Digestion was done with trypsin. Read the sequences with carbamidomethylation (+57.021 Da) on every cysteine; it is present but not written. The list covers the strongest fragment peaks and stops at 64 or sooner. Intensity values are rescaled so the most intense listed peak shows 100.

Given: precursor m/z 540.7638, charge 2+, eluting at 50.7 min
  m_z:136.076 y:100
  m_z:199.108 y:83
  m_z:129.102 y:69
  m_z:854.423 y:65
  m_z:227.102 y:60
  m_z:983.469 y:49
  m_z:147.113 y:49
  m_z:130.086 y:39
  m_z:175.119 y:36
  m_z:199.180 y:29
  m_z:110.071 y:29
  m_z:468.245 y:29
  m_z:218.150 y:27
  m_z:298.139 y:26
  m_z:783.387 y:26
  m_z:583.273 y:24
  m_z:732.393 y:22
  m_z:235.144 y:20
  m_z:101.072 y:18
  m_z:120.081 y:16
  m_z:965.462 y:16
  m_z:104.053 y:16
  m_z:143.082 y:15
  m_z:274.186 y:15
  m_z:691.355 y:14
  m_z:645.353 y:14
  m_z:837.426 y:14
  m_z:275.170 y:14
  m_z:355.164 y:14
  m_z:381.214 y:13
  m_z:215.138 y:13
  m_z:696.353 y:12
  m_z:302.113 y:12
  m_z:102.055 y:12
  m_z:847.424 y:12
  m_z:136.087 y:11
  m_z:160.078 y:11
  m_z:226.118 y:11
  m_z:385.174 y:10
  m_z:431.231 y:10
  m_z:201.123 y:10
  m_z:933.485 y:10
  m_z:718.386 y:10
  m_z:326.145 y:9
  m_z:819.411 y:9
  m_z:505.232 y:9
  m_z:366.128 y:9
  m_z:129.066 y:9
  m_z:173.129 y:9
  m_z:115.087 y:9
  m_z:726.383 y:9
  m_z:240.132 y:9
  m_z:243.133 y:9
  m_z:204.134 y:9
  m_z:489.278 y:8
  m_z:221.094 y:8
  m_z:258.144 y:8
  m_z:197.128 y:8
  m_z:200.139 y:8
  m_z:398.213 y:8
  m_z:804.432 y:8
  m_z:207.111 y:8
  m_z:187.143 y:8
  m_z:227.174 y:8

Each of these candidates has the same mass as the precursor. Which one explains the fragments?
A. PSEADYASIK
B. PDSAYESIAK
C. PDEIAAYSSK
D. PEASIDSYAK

(D)
Count the b and y ions that match: 4 for A, 3 for B, 2 for C and 12 for D.

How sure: 99%
Peak identities: 136.076 (immonium Y); 199.108 (a2+); 129.102 (y1-H2O+); 854.423 (y8+); 227.102 (b2+); 983.469 (y9+); 147.113 (y1+); 130.086 (y1-NH3+); 468.245 (y4+); 218.150 (y2+); 298.139 (b3+); 783.387 (y7+); 583.273 (y5+); 965.462 (y9-H2O+); 381.214 (y3+); 696.353 (y6+); 102.055 (immonium E); 385.174 (b4+); 201.123 (y2-NH3+); 366.128 (DSY internal); 200.139 (y2-H2O+)